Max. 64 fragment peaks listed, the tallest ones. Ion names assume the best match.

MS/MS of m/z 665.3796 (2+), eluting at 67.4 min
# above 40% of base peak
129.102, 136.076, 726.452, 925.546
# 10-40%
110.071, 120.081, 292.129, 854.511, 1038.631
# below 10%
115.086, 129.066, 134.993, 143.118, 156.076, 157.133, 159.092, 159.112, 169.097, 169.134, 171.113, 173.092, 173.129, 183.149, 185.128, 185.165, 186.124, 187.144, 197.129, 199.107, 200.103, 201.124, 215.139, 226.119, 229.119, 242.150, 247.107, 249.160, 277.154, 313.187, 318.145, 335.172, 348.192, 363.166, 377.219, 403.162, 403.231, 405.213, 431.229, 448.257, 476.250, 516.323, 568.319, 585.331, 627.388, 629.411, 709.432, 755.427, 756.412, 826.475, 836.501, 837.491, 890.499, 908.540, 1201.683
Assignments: [(129.066, "b2"), (136.076, "imm Y"), (157.133, "internal LA-CO"), (185.128, "internal LA"), (200.103, "internal AQ"), (226.119, "internal QP"), (229.119, "y2-H2O"), (249.160, "internal YL-CO"), (277.154, "internal YL"), (292.129, "b3"), (313.187, "internal LAQ"), (348.192, "internal AYL"), (377.219, "a4"), (403.231, "y3"), (405.213, "b4"), (448.257, "a5"), (476.250, "b5"), (726.452, "y6"), (836.501, "y7-H2O"), (854.511, "y7"), (925.546, "y8"), (1038.631, "y9")]
Candidate sequences: {"GAYLAQPLLREV": 0.99}
PTMs: none; Calculated mass: 1328.7452 Da; Precursor error: -0.4 ppm; Share of listed intensity explained: 64%; Protein match: Proteasome subunit beta type-4 (PSMB4, P28070); Precursor neutral mass: 1328.745 Da

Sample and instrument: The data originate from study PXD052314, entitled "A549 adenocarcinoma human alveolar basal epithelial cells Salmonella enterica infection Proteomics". The study covers Escherichia coli and Homo sapiens. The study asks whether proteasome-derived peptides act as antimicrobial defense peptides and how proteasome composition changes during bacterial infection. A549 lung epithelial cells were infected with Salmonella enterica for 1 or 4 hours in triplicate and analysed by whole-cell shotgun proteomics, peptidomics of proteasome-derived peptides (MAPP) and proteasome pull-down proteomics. The sample: strain: A549; material: cells. The peptides went into the measurement without being digested by a protease. The spectra come from Orbitrap Exploris 480, and fragmentation was by HCD.